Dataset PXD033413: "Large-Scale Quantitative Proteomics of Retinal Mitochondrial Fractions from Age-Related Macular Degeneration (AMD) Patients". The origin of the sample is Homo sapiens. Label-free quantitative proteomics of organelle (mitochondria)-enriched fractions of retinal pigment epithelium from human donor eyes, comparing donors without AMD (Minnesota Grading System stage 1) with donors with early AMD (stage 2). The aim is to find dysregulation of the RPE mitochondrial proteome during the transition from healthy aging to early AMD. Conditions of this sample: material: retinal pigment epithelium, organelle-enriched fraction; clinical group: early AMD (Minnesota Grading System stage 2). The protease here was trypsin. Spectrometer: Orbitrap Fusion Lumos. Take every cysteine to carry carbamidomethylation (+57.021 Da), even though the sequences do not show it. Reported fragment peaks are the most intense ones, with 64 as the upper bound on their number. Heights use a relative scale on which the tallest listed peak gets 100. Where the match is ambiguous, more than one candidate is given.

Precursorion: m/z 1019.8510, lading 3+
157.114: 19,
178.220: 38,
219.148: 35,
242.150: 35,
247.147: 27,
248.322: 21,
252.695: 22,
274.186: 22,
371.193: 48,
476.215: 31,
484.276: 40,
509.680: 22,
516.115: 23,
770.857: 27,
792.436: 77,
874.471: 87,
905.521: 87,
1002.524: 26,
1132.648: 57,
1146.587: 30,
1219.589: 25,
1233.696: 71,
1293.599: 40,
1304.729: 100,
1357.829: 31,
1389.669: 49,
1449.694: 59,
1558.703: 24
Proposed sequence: KEVFTPWHSPSEDNVATNLIYQQVVR
Confidence in the match: 90%
Chemical formula: C138H209N37O42
Mass error: -1.4 ppm
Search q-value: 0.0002
From protein: Unconventional myosin-VIIa (MYO7A, Q13402)
Species: Homo sapiens
Precursor neutral mass: 3056.531 Da
Marked peaks: y2 at 274.186 | y6 at 792.436 | y7 at 905.521 | y9 at 1132.648 | y10 at 1233.696 | y11 at 1304.729 | b13^2+ at 770.857